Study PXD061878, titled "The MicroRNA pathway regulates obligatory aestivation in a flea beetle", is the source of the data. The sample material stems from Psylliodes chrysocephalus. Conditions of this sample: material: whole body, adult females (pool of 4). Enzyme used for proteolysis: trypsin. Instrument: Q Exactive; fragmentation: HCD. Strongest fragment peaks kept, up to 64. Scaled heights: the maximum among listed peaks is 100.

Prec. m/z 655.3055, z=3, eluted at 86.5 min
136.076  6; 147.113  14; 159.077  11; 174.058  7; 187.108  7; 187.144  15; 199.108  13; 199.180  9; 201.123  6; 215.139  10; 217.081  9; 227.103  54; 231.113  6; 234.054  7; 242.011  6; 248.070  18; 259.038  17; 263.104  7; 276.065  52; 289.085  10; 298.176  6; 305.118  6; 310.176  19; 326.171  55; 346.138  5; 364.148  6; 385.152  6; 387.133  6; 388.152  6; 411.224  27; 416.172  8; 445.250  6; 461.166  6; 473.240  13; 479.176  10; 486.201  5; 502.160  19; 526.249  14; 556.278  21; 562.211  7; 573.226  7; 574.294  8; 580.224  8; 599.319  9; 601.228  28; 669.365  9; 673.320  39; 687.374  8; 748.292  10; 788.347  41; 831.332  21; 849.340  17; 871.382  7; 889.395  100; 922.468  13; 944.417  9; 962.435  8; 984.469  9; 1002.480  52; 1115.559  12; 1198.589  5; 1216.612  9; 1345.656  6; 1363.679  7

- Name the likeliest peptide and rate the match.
  DC[Carbamidomethyl]PEVFTLLTDFDTYK
How sure: 0.99
Next best: nothing close

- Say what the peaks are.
    136.076 immonium Y
  147.113 y1
  187.144 int(TL-28)
  199.108 int(PE-28)
  215.139 int(TL)
  217.081 int(TD)
  227.103 int(PE)
  248.070 a2
  263.104 int(DF)
  276.065 b2
  310.176 y2
  326.171 int(PEV)
  346.138 int(TDF-18)
  364.148 int(TDF)
  387.133 int(C[Carbamidomethyl]PE)
  411.224 y3
  473.240 int(PEVF)
  479.176 int(TDFD)
  486.201 int(C[Carbamidomethyl]PEV)
  502.160 b4
  526.249 y4
  601.228 b5
  673.320 y5
  687.374 int(PEVFTL)
  748.292 b6
  788.347 y6
  831.332 b7-18
  849.340 b7
  871.382 y7-18
  889.395 y7
  944.417 b8-18
  962.435 b8
  984.469 y8-18
  1002.480 y8
  1115.559 y9
  1198.589 y10-18
  1216.612 y10
  1345.656 y11-18
  1363.679 y11

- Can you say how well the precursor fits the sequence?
  Theory gives m/z 655.3046; the error is then +1.3 ppm.